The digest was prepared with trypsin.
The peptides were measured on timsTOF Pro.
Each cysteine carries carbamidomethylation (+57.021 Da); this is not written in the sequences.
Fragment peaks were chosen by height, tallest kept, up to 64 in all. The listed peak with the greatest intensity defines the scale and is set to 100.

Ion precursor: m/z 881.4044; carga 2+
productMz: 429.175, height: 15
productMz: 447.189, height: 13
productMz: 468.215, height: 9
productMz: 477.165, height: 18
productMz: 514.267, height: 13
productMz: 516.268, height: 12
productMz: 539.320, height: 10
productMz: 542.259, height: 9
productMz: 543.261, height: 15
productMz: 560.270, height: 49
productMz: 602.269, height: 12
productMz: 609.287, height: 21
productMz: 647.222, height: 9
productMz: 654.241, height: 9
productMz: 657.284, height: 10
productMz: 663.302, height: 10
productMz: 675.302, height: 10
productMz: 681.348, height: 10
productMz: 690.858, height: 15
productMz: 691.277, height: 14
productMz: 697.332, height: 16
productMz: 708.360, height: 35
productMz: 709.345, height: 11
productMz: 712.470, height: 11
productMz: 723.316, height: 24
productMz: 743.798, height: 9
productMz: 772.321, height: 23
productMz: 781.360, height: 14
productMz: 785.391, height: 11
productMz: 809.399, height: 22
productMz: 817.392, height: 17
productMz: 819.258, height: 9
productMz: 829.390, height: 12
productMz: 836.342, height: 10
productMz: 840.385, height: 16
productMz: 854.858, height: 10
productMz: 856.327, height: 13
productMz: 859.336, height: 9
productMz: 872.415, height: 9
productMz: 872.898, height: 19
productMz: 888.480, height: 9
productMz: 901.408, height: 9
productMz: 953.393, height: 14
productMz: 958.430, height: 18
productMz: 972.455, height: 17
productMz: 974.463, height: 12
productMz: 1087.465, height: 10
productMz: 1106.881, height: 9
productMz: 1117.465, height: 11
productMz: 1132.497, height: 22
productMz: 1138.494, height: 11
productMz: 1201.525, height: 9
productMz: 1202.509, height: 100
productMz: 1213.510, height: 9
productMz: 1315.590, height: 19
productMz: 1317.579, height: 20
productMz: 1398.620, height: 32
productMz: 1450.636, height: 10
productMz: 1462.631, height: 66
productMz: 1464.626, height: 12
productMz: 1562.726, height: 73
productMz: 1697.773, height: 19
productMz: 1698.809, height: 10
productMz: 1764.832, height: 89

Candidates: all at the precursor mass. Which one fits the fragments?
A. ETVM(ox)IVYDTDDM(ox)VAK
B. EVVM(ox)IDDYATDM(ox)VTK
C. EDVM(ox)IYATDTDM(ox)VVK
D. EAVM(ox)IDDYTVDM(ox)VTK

Choice D, EAVM(ox)IDDYTVDM(ox)VTK. How many b and y ions match? 0 for A, 1 for B, 1 for C and 12 for D.

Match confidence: secure
Matched peaks: b4-H2O at 429.18 | b4 at 447.19 | b5-H2O at 542.26 | b5 at 560.27 | y5 at 609.29 | b6-H2O at 657.28 | b6 at 675.30 | y6 at 708.36 | y12-NH3(2+) at 723.32 | b7-H2O at 772.32 | y13(2+) at 781.36 | y7 at 809.40 | parent-NH3(2+) at 872.90 | b8 at 953.39 | y8 at 972.46 | y10 at 1202.51 | y11 at 1315.59 | b13-CH4SO at 1450.64 | y12 at 1462.63